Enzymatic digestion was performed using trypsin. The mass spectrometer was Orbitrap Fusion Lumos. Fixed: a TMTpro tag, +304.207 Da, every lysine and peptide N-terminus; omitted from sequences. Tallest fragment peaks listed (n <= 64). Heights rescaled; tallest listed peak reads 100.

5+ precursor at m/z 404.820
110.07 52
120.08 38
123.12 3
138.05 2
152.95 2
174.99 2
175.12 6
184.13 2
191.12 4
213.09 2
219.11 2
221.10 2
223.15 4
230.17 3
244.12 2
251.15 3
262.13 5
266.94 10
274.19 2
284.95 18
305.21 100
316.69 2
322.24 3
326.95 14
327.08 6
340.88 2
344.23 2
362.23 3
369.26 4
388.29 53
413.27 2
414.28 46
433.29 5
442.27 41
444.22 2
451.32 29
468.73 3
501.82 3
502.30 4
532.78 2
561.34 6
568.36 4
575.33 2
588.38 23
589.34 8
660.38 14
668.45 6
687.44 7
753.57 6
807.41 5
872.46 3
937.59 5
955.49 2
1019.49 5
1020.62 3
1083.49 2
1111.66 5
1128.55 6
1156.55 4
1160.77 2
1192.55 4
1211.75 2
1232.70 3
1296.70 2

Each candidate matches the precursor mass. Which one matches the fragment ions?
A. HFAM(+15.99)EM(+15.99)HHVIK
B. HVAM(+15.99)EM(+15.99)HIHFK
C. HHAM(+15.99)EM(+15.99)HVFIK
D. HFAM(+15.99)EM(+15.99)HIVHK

D
The b and y ion matches total 8 for A, 2 for B, 2 for C and 11 for D.

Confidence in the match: near certain, 99%
Identified fragments:
imm(H): 110.07
imm(F): 120.08
FA-CO internal: 191.12
FA internal: 219.11
HI-CO internal: 223.15
HI internal: 251.15
intact tag: 305.21
y3++: 344.23
a1: 414.28
b1: 442.27
y1: 451.32
b5++: 468.73
a2: 561.34
y2: 588.38
b2: 589.34
b3: 660.38
y3: 687.44
b4: 807.41
b5-CH4SO: 872.46
y5: 937.59
b6-CH4SO: 1019.49
y6-CH4SO: 1020.62
b6: 1083.49
b7-CH4SO: 1156.55
y8-CH4SO: 1296.70